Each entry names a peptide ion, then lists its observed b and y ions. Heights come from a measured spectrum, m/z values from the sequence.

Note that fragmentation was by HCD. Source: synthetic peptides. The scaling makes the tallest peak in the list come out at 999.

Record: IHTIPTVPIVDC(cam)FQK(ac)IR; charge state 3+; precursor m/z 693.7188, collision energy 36
175.119(450) = y1+
251.150(460) = b2+
288.203(260) = y2+
352.198(529) = b3+
458.309(320) = y3+
465.282(380) = b4+
586.367(390) = y4+
659.353(50) = y10++
663.382(170) = b6+
733.436(390) = y5+
762.451(430) = b7+
893.466(649) = y6+
972.588(50) = b9+
1008.493(999) = y7+
1107.562(969) = y8+
1220.646(200) = y9+
1317.698(270) = y10+

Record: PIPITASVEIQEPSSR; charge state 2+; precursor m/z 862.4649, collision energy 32
175.119(131) = y1+
211.144(508) = b2+
308.197(360) = b3+
421.281(82) = b4+
446.236(377) = y4+
522.329(33) = b5+
575.278(98) = y5+
593.366(65) = b6+
703.337(164) = y6+
757.396(131) = y14++
816.421(180) = y7+
908.509(49) = b9+
945.464(295) = y8+
1044.532(180) = y9+
1131.564(426) = y10+
1202.601(328) = y11+
1303.649(524) = y12+
1416.733(115) = y13+
1513.786(999) = y14+

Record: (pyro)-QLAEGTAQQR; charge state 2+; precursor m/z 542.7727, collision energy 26
175.119(110) = y1+
225.123(40) = b2+
296.160(260) = b3+
302.164(10) = y5++
303.178(190) = y2+
330.675(10) = y6++
395.196(90) = y7++
425.203(130) = b4+
430.715(100) = y8++
431.236(260) = y3+
482.225(40) = b5+
502.273(420) = y4+
583.272(70) = b6+
603.321(220) = y5+
654.309(10) = b7+
660.342(999) = y6+
789.385(150) = y7+
860.422(30) = y8+

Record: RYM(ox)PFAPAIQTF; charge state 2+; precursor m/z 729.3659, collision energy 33
166.086(400) = y1+
267.134(490) = y2+
320.172(20) = b2+
391.686(170) = b6++
395.193(70) = y3+
440.213(200) = b7++
467.207(170) = b3+
475.731(90) = b8++
532.273(20) = b9++
646.826(40) = b11++
676.366(110) = y6+
711.328(150) = b5+
747.404(20) = y7+
782.365(979) = b6+
879.418(10) = b7+
950.455(999) = b8+
1063.539(549) = b9+
1191.598(180) = b10+

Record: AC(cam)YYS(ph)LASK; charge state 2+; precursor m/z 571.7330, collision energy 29
147.113(190) = y1+
232.075(999) = b2+
234.145(200) = y2+
305.182(170) = y3+
395.138(70) = b3+
418.266(120) = y4+
456.199(40) = y7++
536.214(200) = y8++
585.264(160) = y5+
748.328(150) = y6+
911.391(559) = y7+

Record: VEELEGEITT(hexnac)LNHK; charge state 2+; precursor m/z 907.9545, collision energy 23
229.118(480) = b2+
284.172(320) = y2+
358.161(849) = b3+
398.215(410) = y3+
471.245(579) = b4+
511.299(150) = y4+
600.288(809) = b5+
729.378(170) = y11++
786.352(589) = b7+
793.899(350) = y12++
815.426(140) = y5+
899.436(649) = b8+
916.473(490) = y6+
1000.483(130) = b9+
1029.557(450) = y7+
1158.600(120) = y8+
1215.622(999) = y9+
1344.664(490) = y10+

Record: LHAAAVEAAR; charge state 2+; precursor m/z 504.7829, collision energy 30
251.150(749) = b2+
322.187(250) = b3+
393.224(50) = b4+
448.241(639) = y9++
464.262(20) = b5+
545.304(60) = y5+
616.341(140) = y6+
687.378(340) = y7+
758.416(999) = y8+

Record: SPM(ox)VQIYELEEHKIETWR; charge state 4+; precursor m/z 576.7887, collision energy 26
175.119(31) = y1+
185.092(31) = b2+
332.127(31) = b3+
431.196(94) = b4+
447.570(94) = y10+++
462.246(31) = y3+
485.267(94) = y7++
490.584(31) = y11+++
544.939(172) = y12+++
549.788(156) = y8++
559.254(484) = b5+
591.289(94) = y4+
614.309(390) = y9++
658.342(62) = y15+++
670.852(812) = y10++
672.339(578) = b6+
704.373(125) = y5+
707.354(125) = y16+++
735.373(999) = y11++
816.904(671) = y12++
832.468(31) = y6+
835.402(78) = b7+
873.446(140) = y13++
937.476(62) = y14++
964.444(94) = b8+
969.526(16) = y7+
1098.569(31) = y8+

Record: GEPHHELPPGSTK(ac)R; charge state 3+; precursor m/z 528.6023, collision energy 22
187.071(20) = b2+
344.193(20) = y6++
392.719(999) = y7++
400.688(130) = b7++
449.214(280) = b8++
497.741(30) = b9++
526.251(10) = b10++
533.304(10) = y4+
590.326(50) = y5+
687.378(240) = y6+
699.368(90) = y12++
784.431(70) = y7+
800.369(390) = b7+

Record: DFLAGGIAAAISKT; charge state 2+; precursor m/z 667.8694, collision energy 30
120.066(80) = y1+
248.160(100) = y2+
263.103(40) = b2+
335.193(260) = y3+
376.187(50) = b3+
447.224(60) = b4+
448.277(120) = y4+
504.245(60) = b5+
519.314(130) = y5+
561.267(100) = b6+
590.351(120) = y6+
661.388(300) = y7+
674.351(60) = b7+
774.472(50) = y8+
816.425(40) = b9+
831.493(180) = y9+
887.462(50) = b10+
888.515(999) = y10+

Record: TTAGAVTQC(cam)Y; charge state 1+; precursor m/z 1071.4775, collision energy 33
182.081(100) = y1+
203.103(60) = b2+
331.161(150) = b4+
342.112(999) = y2+
402.198(360) = b5+
470.170(90) = y3+
501.267(150) = b6+
571.218(90) = y4+
602.314(60) = b7+
670.286(30) = y5+
730.373(40) = b8+
890.404(80) = b9+